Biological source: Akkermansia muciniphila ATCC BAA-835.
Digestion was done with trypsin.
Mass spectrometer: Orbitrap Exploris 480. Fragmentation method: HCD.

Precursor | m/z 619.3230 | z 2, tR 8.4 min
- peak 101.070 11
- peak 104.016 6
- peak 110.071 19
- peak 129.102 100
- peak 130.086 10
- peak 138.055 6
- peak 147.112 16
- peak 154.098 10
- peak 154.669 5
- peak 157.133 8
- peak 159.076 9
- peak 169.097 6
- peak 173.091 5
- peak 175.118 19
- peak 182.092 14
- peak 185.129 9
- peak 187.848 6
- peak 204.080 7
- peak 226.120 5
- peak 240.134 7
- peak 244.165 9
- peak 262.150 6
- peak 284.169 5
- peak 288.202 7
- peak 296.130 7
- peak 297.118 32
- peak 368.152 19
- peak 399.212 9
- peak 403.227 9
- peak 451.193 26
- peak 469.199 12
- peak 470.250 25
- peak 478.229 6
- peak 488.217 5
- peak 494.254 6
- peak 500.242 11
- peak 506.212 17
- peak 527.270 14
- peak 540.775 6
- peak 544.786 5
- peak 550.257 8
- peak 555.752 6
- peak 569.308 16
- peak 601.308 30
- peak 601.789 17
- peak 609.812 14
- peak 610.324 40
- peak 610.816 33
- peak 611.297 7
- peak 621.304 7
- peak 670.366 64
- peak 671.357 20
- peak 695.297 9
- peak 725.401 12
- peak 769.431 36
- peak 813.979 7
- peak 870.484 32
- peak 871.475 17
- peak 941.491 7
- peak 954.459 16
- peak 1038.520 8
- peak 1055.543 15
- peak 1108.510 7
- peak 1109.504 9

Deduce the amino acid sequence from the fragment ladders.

Given a precursor m/z of 619.3230 and a charge of 2+, the neutral mass equals 1236.631 Da.

From the C-terminus, the y series, with water plus one proton (19.018) as its origin:
y1 175.118: +156.100 = R
y2 262.150: +87.032 = S
y3 399.212: +137.062 = H
y4 470.250: +71.038 = A
y5 569.308: +99.058 = V
y6 670.366: +101.058 = T
y7 769.431: +99.065 = V
y8 870.484: +101.053 = T
What remains between the final y ion and the whole peptide (MH+)? 367.15 = a gap of unknown composition

The b series is read from the N-terminus and starts from a proton (1.007):
b? 297.118: +296.111 = a gap of unknown composition
b? 368.152: +71.034 = A
b? 469.199: +101.047 = T

Result: <gap 296.111>ATVTVAHSR, incomplete where a mass is shown.

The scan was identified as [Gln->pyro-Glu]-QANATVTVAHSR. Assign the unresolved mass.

Gap 296.111 -> [Gln->pyro-Glu]-QAN (296.112)
Its calculated mass is 1236.621 Da, and the precursor gives 1236.631.

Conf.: high
Marked peaks: y1 175.118; y2 262.150; y3 399.212; y4 470.250; y5 569.308; y6 670.366; y7 769.431; y8 870.484; y10 1055.543; b3 297.118; b4 368.152; b5 469.199; y10-NH3 1038.520; b5-H2O 451.193; b6-H2O 550.257; prec-H2O++ 610.324; prec-NH3++ 610.816; internal AT 173.091; immonium Q 101.070; immonium H 110.071